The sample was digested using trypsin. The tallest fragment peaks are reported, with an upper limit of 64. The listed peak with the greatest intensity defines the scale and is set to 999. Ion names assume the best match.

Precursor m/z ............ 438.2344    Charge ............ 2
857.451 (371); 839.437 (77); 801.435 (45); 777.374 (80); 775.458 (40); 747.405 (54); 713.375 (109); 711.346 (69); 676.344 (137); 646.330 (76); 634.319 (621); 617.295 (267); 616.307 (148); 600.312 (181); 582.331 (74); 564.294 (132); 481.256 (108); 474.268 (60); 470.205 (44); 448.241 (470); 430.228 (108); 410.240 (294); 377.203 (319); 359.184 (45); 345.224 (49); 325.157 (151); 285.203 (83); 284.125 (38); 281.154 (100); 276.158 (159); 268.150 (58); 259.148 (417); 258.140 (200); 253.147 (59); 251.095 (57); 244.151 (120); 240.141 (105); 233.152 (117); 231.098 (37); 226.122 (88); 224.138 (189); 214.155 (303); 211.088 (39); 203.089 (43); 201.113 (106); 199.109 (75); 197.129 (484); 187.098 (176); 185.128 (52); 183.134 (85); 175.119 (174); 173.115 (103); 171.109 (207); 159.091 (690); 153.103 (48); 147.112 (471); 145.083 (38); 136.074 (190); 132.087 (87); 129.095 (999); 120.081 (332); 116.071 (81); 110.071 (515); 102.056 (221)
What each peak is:
- 147.112: y(1) +K
- 276.158: y(2) +E
- 377.203: y(3) +T
- 448.241: y(4) +A
- 634.319: y(5) +W
- 747.405: y(6) +I
- 600.312: b(5)
- 430.228: y(4)-H2O
- 616.307: y(5)-H2O
- 617.295: y(5)-NH3
- 224.138: b(2)-H2O
- 481.256: b(4)-H2O
- 711.346: b(6)-H2O
- 214.155: a(2)
- 102.056: E immonium
- 159.091: W immonium
Match: QIWATEK, 99%
Calculated mass: 874.4549 Da
Precursor error: -0.7 ppm
Intensity explained: 38%
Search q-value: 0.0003
Neutral mass: 874.454 Da